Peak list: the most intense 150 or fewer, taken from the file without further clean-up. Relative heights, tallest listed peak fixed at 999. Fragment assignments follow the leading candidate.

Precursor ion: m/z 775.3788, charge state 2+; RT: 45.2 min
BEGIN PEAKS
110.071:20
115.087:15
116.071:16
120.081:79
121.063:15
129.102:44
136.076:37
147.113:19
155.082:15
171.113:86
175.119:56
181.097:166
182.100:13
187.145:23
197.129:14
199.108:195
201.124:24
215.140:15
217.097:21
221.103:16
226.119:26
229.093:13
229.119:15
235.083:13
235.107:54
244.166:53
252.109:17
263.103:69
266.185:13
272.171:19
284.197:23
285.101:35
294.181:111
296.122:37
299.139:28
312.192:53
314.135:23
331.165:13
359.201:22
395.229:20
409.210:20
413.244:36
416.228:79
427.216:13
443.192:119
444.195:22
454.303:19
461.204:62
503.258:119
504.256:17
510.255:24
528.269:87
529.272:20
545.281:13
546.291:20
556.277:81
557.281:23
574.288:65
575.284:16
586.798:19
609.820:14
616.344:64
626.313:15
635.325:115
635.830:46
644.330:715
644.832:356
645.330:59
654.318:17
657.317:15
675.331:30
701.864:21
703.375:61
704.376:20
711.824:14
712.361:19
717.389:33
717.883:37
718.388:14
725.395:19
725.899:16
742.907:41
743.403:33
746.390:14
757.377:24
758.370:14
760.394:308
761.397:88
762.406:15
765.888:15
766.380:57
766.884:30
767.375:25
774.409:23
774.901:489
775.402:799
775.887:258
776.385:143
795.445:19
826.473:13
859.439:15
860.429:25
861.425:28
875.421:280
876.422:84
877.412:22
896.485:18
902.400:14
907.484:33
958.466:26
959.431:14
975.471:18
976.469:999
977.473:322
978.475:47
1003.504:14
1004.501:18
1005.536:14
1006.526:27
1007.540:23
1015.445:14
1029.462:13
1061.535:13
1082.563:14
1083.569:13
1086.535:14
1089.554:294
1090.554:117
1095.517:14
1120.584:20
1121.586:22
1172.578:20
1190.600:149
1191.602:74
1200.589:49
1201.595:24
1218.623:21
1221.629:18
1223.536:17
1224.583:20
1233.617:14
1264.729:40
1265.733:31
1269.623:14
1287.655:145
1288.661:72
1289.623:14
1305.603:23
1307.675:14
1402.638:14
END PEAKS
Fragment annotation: 976.469 -> y10 | 644.330 -> y13²⁺ | 644.832 -> y13²⁺ isotope | 977.473 -> y10 isotope | 760.394 -> y8 | 1089.554 -> y11 | 875.421 -> y9 | 199.108 -> internal PT | 181.097 -> internal PT-H2O | 1190.600 -> y12 | 1287.655 -> y13 | 443.192 -> b4-H2O | 503.258 -> y5 | 1090.554 -> y11 isotope | 635.325 -> y13-H2O²⁺ | 294.181 -> internal PTI-H2O | 761.397 -> y8 isotope | 528.269 -> internal PTITD | 171.113 -> internal PT-CO | 876.422 -> y9 isotope | 556.277 -> b5-H2O | 416.228 -> y4 | 120.081 -> imm. F | 1191.602 -> y12 isotope | 1288.661 -> y13 isotope | 263.103 -> b2 | 574.288 -> b5 | 616.344 -> y6 | 461.204 -> b4 | 703.375 -> y7 | 645.330 -> y13²⁺ 2nd isotope | 766.380 -> prec-H2O²⁺ | 175.119 -> y1 | 235.107 -> a2 | 312.192 -> internal PTI | 978.475 -> y10 2nd isotope | 635.830 -> y13-H2O²⁺ isotope | 296.122 -> internal DPT-H2O | 675.331 -> b6 | 766.884 -> prec-H2O²⁺ isotope | 958.466 -> y10-H2O | 201.124 -> internal SL | 187.145 -> internal TI-CO | 314.135 -> internal DPT | 557.281 -> b5-H2O isotope | 359.201 -> y3 | 444.195 -> b4-H2O isotope | 546.291 -> a5 | 529.272 -> internal PTITD isotope | 704.376 -> y7 isotope | 586.798 -> y12-H2O²⁺ | 155.082 -> internal GP | 762.406 -> y8 2nd isotope | 215.140 -> internal TI | 197.129 -> internal TI-H2O | 182.100 -> internal PT-H2O isotope | 427.216 -> internal DPTI | 545.281 -> y11²⁺
Top hit: FDPTITDGSLSGPSR
Est. probability: 99%
Mods: none
Intensity explained: 64%
Backbone bonds with an ion: 12 of 14
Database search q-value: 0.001
From protein: Caldesmon 1 (Cald1, E9QA15)
Protein positions: 121-135
Precursor neutral mass: 1548.743 Da
Peptide ends: one end was not made by the enzyme
Residues the ladder does not order: F1-D2, P13-S14

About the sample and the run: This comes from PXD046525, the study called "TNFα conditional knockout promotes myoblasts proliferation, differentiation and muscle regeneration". This one is from Mus musculus. The sample: material: primary myoblasts; genotype: floxed control (Tnf flox); time: 2 days differentiation; extract: nuclear protein fraction. The protease here was trypsin. The mass spectrometer used was Orbitrap Exploris 480, with HCD as the fragmentation method.